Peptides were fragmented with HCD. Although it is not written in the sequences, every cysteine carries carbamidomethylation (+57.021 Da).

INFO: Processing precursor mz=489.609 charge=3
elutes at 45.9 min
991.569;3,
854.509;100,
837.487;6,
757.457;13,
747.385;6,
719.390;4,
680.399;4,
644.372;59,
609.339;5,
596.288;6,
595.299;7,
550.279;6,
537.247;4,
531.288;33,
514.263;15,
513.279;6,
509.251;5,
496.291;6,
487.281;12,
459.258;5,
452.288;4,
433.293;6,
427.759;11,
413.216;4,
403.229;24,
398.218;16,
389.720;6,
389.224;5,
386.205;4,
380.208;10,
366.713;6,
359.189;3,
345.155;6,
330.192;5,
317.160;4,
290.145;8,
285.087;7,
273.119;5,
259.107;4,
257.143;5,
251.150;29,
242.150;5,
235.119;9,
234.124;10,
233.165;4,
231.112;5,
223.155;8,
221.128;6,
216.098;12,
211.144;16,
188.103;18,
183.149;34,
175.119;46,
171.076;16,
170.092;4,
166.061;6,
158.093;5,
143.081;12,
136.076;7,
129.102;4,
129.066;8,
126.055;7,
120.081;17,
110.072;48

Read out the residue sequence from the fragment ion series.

Given a precursor m/z of 489.609 and a charge of 3+, the neutral mass equals 1465.805 Da.

y ions read from the C-terminal end; the starting point is water plus a proton (19.018):
y1 175.119: +156.101 = R
y2 290.145: +115.026 = D
y3 403.229: +113.084 = L/I
y4 531.288: +128.059 = Q
y5 644.372: +113.084 = L/I
y6 757.457: +113.085 = L/I
y7 854.509: +97.052 = P
y8 991.569: +137.060 = H
Subtracting the last y ion from MH+: 475.24 = an unread stretch

Result: [475.24 Da]HPLLQLDR, incomplete where a mass is shown. L stands for leucine or isoleucine, which have the same mass.

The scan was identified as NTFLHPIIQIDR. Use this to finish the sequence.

475.24 Da is NTFL, whose residues add up to 475.243.
Whole peptide: calculated 1465.804 Da, measured 1465.805.

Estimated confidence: 99%
Matched peaks: imm(H) = 110.072 | imm(F) = 120.081 | y1-NH3 = 158.093 | y1 = 175.119 | PI-CO internal = 183.149 | a2 = 188.103 | PI internal = 211.144 | b2 = 216.098 | LH-CO internal = 223.155 | HP internal = 235.119 | IQ internal = 242.150 | LH internal = 251.150 | y4-H2O++ = 257.143 | y2-NH3 = 273.119 | y2 = 290.145 | b3-H2O = 345.155 | y3-NH3 = 386.205 | FLH internal = 398.218 | y3 = 403.229 | y7++ = 427.759 | PIIQ internal = 452.288 | y8-H2O++ = 487.281 | y8++ = 496.291 | y4-H2O = 513.279 | y4-NH3 = 514.263 | y4 = 531.288 | b5-H2O = 595.299 | b5-NH3 = 596.288 | y5 = 644.372 | PIIQID internal = 680.399 | y6 = 757.457 | y7-NH3 = 837.487 | y7 = 854.509 | y8 = 991.569